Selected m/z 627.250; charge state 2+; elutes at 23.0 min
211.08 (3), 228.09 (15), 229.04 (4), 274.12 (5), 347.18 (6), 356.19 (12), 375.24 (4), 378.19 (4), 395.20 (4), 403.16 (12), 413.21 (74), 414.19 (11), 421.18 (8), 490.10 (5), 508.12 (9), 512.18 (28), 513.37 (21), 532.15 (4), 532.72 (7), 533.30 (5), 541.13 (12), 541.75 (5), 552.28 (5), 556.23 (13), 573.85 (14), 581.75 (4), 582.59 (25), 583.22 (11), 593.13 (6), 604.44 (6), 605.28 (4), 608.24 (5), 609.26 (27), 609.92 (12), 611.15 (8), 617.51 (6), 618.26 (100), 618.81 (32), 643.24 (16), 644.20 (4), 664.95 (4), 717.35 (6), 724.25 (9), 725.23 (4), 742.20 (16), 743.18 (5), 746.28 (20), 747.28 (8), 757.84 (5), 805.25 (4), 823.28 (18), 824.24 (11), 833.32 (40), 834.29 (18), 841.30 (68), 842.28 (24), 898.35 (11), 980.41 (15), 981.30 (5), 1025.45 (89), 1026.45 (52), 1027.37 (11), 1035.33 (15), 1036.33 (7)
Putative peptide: GDTFSCMVGHEA
Assignment confidence: 0.99
Could also be: none in contention
Mods: none
Share of listed intensity explained: 61%
Bond coverage: 9 of 11
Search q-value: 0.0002
Source protein: Immunoglobulin heavy constant alpha 1 (IGHA1, P01876)
Protein's organism: Homo sapiens
Assignments: {"y3": 356.19, "y4": 413.21, "y5": 512.18, "y6": 643.24, "y7": 746.28, "y8": 833.32, "y9": 980.41, "y10++": 541.13, "b3": 274.12, "b4": 421.18, "b5": 508.12, "b6": 611.15, "b7": 742.20, "b8": 841.30, "b9": 898.35, "b10": 1035.33, "y4-H2O": 395.20, "b4-H2O": 403.16, "b5-H2O": 490.10, "b6-H2O": 593.13, "b7-H2O": 724.25, "b8-H2O": 823.28, "a6 or b11++": 583.22, "precursor-H2O++": 618.26, "y4 iso1": 414.19, "y6 iso1": 644.20, "b7-H2O iso1": 725.23, "b7 iso1": 743.18, "y7 iso1": 747.28, "b8-H2O iso1": 824.24, "y8 iso1": 834.29, "b8 iso1": 842.28, "y9 iso1": 981.30, "b10 iso1": 1036.33}

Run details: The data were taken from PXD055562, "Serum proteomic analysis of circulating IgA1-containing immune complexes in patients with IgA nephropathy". The sample originates from Homo sapiens. Recorded for this sample: material: blood serum; extract: monomeric IgA1 fraction. The peptides result from digestion with trypsin. Spectra from LTQ Orbitrap Velos. Expect fragment mass errors of up to 0.5 m/z.